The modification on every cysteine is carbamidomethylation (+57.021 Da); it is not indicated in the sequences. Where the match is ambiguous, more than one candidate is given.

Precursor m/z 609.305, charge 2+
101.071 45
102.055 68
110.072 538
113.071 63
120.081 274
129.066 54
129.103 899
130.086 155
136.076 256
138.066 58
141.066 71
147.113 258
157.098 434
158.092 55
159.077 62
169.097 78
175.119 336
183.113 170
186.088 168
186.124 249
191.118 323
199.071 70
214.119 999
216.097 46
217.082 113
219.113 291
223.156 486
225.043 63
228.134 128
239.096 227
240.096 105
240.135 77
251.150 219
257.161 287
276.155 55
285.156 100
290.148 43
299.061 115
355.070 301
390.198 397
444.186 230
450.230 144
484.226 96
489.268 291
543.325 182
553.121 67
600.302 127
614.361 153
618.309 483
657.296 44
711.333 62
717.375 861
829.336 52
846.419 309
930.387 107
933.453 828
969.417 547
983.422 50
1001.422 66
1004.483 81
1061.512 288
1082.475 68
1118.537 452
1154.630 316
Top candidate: VGGASEVEVNEK
Estimated confidence: 99%
Mods: none; Calculated mass: 1216.5935 Da; Share of listed intensity explained: 57%; Cleavages seen: 11 of 11; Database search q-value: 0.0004; Species: Trypanosoma brucei; Order not fixed by the main ion series: none
What each peak is: y(1) (147.113), y(2) (276.155), y(3) (390.198), y(4) (489.268), y(5) (618.309), y(6) (717.375), y(7) (846.419), y(8) (933.453), y(9) (1004.483), y(10) (1061.512), y(11) (1118.537), b(2) (157.098), b(3) (214.119), b(4) (285.156), b(7) (600.302), y(1)-NH3 (130.086), b(8)-H2O (711.333), a(2) (129.103), a(3) (186.124), a(4) (257.161), int(GA-CO) (101.071), int(GA) (129.066), int(AS-H2O) (141.066), int(AS) (159.077), int(GGA) (186.088), int(SE-H2O) (199.071), int(GAS) (216.097), int(SE) (217.082), Imm-E (102.055)

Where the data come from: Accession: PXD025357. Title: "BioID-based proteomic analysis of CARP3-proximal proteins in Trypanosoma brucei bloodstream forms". Sample origin: Trypanosoma brucei. Peptides were produced with trypsin as the protease. Measurements were performed with Q Exactive as the instrument. Fragment m/z values are singly charged equivalents where a charge could be assigned, and as recorded otherwise.